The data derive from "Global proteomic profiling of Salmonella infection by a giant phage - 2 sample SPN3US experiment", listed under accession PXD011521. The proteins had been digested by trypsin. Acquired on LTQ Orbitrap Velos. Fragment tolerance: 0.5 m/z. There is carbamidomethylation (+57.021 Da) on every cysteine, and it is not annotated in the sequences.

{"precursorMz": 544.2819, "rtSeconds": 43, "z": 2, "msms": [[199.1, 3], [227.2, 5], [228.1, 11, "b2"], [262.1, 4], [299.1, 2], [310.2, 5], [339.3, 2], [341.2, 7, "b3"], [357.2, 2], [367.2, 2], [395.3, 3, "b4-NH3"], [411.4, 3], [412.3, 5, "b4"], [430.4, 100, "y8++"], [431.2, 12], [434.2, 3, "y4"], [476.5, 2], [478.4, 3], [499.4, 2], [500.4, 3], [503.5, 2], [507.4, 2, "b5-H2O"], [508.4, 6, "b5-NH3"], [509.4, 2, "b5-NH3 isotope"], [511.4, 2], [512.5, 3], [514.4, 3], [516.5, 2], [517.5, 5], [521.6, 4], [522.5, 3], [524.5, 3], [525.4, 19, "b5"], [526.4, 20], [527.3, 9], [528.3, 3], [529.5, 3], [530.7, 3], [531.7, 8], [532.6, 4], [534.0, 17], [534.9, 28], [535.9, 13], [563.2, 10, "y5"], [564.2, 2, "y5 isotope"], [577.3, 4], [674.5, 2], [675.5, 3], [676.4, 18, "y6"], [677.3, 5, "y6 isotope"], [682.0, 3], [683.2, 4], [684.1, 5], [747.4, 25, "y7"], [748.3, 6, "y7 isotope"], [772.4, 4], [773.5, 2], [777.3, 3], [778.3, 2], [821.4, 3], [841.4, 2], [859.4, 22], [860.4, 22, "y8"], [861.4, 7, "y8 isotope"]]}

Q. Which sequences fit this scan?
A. LNIALEDDGK
Confidence: secure, 99%

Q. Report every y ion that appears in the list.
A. y4, y5, y6, y7 and y8.

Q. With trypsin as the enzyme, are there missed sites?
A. None present.

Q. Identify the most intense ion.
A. That peak, m/z 430.4, is y8++: the last 8 residues (IALEDDGK), charge 2+.